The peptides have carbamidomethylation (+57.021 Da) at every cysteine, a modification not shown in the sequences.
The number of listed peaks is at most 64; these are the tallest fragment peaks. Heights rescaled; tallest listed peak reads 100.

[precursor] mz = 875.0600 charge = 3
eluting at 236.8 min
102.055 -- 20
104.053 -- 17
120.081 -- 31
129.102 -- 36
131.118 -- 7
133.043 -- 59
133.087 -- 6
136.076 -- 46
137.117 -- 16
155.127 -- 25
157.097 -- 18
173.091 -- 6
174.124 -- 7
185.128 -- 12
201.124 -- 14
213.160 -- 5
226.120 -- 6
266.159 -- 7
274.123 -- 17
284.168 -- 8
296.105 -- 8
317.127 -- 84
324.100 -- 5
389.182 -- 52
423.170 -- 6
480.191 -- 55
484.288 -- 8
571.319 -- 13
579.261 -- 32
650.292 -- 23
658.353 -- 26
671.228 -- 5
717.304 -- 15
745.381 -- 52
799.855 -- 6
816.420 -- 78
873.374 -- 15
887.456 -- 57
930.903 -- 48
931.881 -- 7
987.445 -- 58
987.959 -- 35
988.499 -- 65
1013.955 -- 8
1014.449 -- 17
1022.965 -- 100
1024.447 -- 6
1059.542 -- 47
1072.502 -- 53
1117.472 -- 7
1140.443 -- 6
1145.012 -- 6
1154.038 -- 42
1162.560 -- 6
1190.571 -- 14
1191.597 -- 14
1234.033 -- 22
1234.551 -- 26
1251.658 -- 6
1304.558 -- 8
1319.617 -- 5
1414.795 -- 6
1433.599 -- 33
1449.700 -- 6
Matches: {"[Carbamyl]-LCYVALDFEQEMAMAASSSSLEK": "90%"}
Modifications: carbamylation on the N-terminus; Monoisotopic mass: 2622.1652 Da; Protein: POTE ankyrin domain family member I (POTEI, P0CG38); Position in protein: 916-938; Taxon: Homo sapiens; Order not fixed by the main ion series: D7-F8, E9-K23
Marked peaks:
  799.855 y15 2+
  930.903 y17 2+
  987.445 y18 2+
  1022.965 y19 2+
  1072.502 y20 2+
  1154.038 y21 2+
  1234.033 y22 2+
  157.097 b1
  317.127 b2
  480.191 b3
  579.261 b4
  650.292 b5
  1013.955 y19-H2O 2+
  1014.449 y19-NH3 2+
  1145.012 y21-H2O 2+
  745.381 b6-H2O
  129.102 a1
  185.128 internal AL
  201.124 internal SL
  274.123 internal AMA
  296.105 internal CY-CO
  324.100 internal CY
  423.170 internal CYV
  102.055 Imm-E
  104.053 Imm-M
  120.081 Imm-F
  133.043 Imm-C(cam)
  136.076 Imm-Y

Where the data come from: The sample was prepared from Homo sapiens. Fragmentation method: HCD.